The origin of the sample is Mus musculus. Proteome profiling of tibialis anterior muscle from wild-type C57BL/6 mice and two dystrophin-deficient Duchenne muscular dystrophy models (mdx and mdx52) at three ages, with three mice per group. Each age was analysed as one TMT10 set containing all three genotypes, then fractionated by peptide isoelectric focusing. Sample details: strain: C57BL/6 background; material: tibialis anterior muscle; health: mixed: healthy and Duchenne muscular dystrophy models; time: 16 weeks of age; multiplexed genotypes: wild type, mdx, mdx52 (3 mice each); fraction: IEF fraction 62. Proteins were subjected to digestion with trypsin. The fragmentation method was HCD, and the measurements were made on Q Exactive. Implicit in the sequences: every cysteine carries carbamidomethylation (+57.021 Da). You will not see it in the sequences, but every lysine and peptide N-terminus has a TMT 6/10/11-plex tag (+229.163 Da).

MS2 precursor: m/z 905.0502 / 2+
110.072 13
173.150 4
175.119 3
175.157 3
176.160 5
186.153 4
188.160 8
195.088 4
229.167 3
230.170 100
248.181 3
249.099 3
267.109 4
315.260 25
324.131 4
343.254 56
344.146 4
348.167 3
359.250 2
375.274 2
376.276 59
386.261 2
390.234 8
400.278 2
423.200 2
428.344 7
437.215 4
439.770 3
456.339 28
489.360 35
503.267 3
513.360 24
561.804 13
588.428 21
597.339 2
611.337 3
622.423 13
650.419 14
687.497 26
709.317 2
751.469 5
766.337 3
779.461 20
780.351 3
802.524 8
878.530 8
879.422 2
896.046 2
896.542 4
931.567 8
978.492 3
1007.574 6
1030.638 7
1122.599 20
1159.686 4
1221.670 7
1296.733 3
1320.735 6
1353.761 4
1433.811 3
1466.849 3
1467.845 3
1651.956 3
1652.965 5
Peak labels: y(1) +K 376.276 | y(2) +I 489.360 | y(3) +V 588.428 | y(4) +V 687.497 | y(5) +D 802.524 | y(6) +E 931.567 | y(7) +V 1030.638 | y(8) +E 1159.686 | y(9) +H 1296.733 | y(10) +G 1353.761 | y(11) +L 1466.849 | b(1) +L 343.254 | b(2) +L 456.339 | b(3) +G 513.360 | b(4) +H 650.419 | b(5) +E 779.461 | b(6) +V 878.530 | b(6)++ 439.770 | b(7) +E 1007.574 | b(8) +D 1122.599 | b(8)++ 561.804 | b(9) +V 1221.670 | b(9)++ 611.337 | b(10) +V 1320.735 | b(11) +I 1433.811 | y(1)-NH3 359.250 | a(1) 315.260 | a(2) 428.344 | a(4) 622.423 | a(5) 751.469 | precursor-H2O++ 896.046 | precursor-NH3++ 896.542 | internal-GH 195.088 | internal-HE-H2O 249.099 | internal-HE 267.109 | internal-GHE 324.131 | internal-VED 344.146 | internal-GHEV 423.200 | internal-LGHE 437.215 | Imm-H 110.072 | intact tag 230.170 | y(11) 13C 1467.845
Possible sequences:
1. LLGHEVEDVVIK (99%)
PTMs: only the fixed ones
Monoisotopic mass: 1808.0813 Da
Precursor error: +2.5 ppm
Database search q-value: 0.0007
Source protein: Regulator of nonsense transcripts 1 (Upf1, Q9EPU0)
Residues: 451-462
Organism: Mus musculus
Stretches of unproven order: none